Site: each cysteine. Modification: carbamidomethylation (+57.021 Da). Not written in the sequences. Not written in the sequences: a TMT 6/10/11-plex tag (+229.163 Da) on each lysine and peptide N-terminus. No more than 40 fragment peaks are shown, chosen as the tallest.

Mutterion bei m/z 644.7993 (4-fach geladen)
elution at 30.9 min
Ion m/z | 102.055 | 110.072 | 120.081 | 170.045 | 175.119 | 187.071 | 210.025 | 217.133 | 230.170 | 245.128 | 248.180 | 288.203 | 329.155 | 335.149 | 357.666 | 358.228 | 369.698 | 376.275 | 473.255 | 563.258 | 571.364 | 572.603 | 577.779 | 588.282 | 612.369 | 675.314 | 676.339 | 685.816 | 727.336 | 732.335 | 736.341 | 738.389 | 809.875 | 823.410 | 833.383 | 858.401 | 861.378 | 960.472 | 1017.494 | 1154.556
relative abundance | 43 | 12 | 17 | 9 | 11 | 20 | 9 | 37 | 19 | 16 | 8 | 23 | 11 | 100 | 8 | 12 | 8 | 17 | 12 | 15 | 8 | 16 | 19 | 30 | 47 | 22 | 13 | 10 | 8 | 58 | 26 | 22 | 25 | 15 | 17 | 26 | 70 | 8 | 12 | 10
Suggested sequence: QDDSGEPFTTDHGHFILDCR
Estimated confidence: secure
Modified residues: only the fixed ones; Chemical formula: C107[13C]4H163N30[15N]O38S; Error: +3.1 ppm; Bond coverage: 17 of 19; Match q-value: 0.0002; Protein match: Ribose-5-phosphate isomerase A (rpiA, A0ABX6NJ92); Position in protein: 166-185; Protein's organism: Oceanidesulfovibrio marinus; Measured neutral mass: 2575.168 Da
Assignments: 175.119 is y1; 335.149 is y2; 563.258 is y4; 676.339 is y5; 823.410 is y6; 960.472 is y7; 1017.494 is y8; 1154.556 is y9; 577.779 is y9^2; 685.816 is y11^2; 736.341 is y12^2; 809.875 is y13^2; 858.401 is y14^2; 572.603 is y14^3; 358.228 is b1; 473.255 is b2; 588.282 is b3; 675.314 is b4; 732.335 is b5; 861.378 is b6; 727.336 is y12-H2O^2; 833.383 is a6; 187.071 is internal GE; 217.133 is internal PF-CO; 245.128 is internal PF; 102.055 is immonium E; 110.072 is immonium H; 120.081 is immonium F; 230.170 is intact tag

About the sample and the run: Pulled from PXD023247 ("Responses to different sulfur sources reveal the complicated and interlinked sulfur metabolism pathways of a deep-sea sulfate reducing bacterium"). Sampled organism(s): Oceanidesulfovibrio marinus. Experimental condition: run type: fraction series; strain: CS1; material: cells. enzyme=trypsin. Measured on Q Exactive Plus (HCD).